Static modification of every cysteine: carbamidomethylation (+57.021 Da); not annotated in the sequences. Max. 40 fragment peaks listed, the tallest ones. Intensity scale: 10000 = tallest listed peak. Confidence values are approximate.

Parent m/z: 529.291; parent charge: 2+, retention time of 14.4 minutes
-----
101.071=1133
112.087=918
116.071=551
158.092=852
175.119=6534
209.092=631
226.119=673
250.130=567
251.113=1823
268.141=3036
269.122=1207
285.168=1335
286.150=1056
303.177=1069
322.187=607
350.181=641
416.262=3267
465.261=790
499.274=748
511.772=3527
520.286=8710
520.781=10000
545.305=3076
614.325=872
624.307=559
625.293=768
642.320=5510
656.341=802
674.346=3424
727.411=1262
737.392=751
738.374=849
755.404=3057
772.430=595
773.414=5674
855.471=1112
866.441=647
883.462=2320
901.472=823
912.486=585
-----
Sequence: QRVEELQR
P(correct): 99%
Mods: none; Calculated monoisotopic mass: 1056.5676 Da
Matched peaks: 101.07 (a1); 112.09 (imm(R-NH3)); 158.09 (y1-NH3); 175.12 (y1); 268.14 (b2-NH3); 285.17 (b2); 286.15 (y2-NH3); 303.18 (y2); 416.26 (y3); 465.26 (y7++); 520.29 (parent-H2O++); 520.78 (parent-NH3++); 545.31 (y4); 614.33 (a5); 624.31 (b5-H2O); 625.29 (b5-NH3); 642.32 (b5); 656.34 (y5-H2O); 674.35 (y5); 727.41 (a6); 737.39 (b6-H2O); 738.37 (b6-NH3); 755.40 (b6); 773.41 (y6); 855.47 (a7); 866.44 (b7-NH3); 883.46 (b7); 912.49 (y7-NH3)

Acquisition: Recorded for this sample: run type: standard. Fragmentation type: HCD. No biological sample was used; the peptides were synthesised.